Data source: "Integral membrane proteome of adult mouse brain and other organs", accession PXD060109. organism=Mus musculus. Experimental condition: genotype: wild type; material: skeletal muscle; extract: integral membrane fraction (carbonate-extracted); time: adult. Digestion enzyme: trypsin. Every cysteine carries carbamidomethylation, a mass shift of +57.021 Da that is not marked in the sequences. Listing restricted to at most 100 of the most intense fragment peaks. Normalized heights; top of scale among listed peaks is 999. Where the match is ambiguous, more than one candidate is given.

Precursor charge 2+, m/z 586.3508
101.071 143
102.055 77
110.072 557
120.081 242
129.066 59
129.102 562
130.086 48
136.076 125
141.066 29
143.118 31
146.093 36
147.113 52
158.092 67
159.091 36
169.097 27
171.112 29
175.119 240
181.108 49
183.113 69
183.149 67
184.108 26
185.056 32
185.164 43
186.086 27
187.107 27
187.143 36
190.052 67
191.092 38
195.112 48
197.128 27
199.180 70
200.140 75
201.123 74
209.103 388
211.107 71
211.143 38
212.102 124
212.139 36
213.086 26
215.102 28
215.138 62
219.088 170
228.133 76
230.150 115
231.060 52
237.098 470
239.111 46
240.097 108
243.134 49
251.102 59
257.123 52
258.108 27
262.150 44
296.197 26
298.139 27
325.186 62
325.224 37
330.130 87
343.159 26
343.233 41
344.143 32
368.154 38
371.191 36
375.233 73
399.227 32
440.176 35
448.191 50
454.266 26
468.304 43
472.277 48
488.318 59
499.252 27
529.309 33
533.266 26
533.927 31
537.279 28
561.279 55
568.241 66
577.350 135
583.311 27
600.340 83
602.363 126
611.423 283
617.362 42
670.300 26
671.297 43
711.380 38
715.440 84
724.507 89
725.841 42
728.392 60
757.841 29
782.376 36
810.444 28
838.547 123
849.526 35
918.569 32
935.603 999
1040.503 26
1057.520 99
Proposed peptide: (fo)-AHPNLPILIR
Chance of being right: 65%
Neutral mass: 1170.687 Da
Identified fragments: 110.07 = imm H, 158.09 = y1-17, 175.12 = y1, 183.15 = internal-LP-28, 184.11 = internal-PN-28, 200.14 = internal-NL-28, 209.10 = a2, 211.14 = internal-LP, 212.10 = internal-PN, 219.09 = b2-18, 228.13 = internal-NL, 237.10 = b2, 325.19 = internal-PNL, 448.19 = b4, 468.30 = y8^2, 561.28 = b5, 577.35 = parent-18^2, 611.42 = y5, 724.51 = y6, 838.55 = y7, 918.57 = y8-17, 935.60 = y8